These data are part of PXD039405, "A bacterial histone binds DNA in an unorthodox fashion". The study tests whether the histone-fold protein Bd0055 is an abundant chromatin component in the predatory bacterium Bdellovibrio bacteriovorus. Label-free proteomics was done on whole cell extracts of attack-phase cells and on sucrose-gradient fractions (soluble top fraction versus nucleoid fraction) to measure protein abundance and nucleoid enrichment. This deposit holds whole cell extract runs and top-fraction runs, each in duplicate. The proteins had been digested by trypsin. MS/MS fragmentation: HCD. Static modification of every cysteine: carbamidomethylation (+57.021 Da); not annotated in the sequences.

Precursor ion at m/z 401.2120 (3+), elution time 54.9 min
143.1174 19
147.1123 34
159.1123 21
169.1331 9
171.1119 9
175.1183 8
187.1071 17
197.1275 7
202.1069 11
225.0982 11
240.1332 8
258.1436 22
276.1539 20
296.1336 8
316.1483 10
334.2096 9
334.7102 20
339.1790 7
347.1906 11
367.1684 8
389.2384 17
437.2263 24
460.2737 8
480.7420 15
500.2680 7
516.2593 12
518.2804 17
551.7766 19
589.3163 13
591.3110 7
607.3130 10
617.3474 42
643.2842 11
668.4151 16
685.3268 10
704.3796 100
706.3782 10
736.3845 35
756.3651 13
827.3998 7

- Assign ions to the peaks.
  - 147.1123: y1 +K
- 276.1539: y2 +E
- 347.1906: y3 +A
- 460.2737: y4 +L
- 589.3163: y5 +E
- 736.3845: y6 +F
- 437.2263: y7++ +H
- 480.7420: y8++ +S
- 516.2593: y9++ +A
- 551.7766: y10++ +A
- 171.1119: b2 +VA
- 258.1436: y2-H2O
- 143.1174: a2
- 296.1336: int ASH
- 367.1684: int AASH

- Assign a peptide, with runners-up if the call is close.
  VAASHFELAEK - almost certain

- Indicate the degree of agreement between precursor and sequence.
  Error in ppm: +0.2 (calculated m/z 401.2119).

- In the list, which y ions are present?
  y1, y2, y3, y4, y5, y6, y7, y8, y9 and y10.

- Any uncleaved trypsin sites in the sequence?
  It has none.

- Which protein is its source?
  Aspartate carbamoyltransferase (B9G79_14240, A0A1Z3NAZ5, Bdellovibrio bacteriovorus), residues 168 to 178.